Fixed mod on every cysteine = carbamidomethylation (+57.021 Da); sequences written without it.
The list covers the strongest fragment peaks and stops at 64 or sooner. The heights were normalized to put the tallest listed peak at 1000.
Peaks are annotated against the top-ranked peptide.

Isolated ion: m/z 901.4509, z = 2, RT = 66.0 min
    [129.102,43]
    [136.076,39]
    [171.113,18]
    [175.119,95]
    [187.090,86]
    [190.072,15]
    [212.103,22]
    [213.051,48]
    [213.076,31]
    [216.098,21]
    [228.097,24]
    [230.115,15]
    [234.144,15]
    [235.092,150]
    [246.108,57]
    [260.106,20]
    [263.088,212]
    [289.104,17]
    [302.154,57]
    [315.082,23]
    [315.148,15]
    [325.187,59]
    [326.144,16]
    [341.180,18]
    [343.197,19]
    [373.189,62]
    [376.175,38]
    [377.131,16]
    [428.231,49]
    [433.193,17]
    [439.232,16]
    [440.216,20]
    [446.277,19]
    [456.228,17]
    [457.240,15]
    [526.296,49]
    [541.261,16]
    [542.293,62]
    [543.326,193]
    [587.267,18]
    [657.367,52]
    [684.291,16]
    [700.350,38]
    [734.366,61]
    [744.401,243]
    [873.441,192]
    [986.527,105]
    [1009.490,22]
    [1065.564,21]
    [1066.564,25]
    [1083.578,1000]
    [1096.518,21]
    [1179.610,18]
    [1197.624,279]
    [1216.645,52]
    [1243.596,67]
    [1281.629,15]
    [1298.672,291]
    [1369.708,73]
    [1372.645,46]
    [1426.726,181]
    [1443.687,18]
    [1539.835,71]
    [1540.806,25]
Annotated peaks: {"y(1)": 175.119, "y(4)": 446.277, "y(5)": 543.326, "y(6)": 657.367, "y(7)": 744.401, "y(8)": 873.441, "y(9)": 986.527, "y(10)": 1083.578, "y(10)^2+": 542.293, "y(11)": 1197.624, "y(12)": 1298.672, "y(13)": 1369.708, "y(14)": 1426.726, "b(2)": 263.088, "b(3)": 376.175, "b(4)": 433.193, "y(5)-NH3": 526.296, "y(10)-H2O": 1065.564, "y(10)-NH3": 1066.564, "y(11)-H2O": 1179.610, "b(6)-H2O": 587.267, "a(2)": 235.092, "internal-LG": 171.113, "internal-NP": 212.103, "internal-TN": 216.098, "internal-GAT": 230.115, "internal-MLG": 302.154, "internal-NPL": 325.187, "internal-LGAT": 343.197, "internal-MLGA": 373.189, "internal-PLESN": 541.261}
Shortlist:
  MMLGATNPLESNPGTIR, probability 0.99
Mods: none
Formula: C75H128N22O25S2
Intensity explained: 78%
Source protein: Nucleoside diphosphate kinase (DPMN_116739, A0A9D4KPC5)
Position in protein: 91-107
Taxon: Dreissena polymorpha
Neutral mass: 1800.887 Da
Residues whose order the peaks leave open: G14-I16
Further peaks fit a co-eluting peptide: TGSLAEFSFQSGENISK (2+, m/z 901.43): y(2) 234.144, b(3) 246.108, y(7) 734.366, y(9) 1009.490, y(11) 1243.596, y(12) 1372.645

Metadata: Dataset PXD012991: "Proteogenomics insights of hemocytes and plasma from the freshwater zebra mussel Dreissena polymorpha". The sample was taken from Dreissena polymorpha. Peptides were produced with trypsin as the protease. Which instrument? Q Exactive.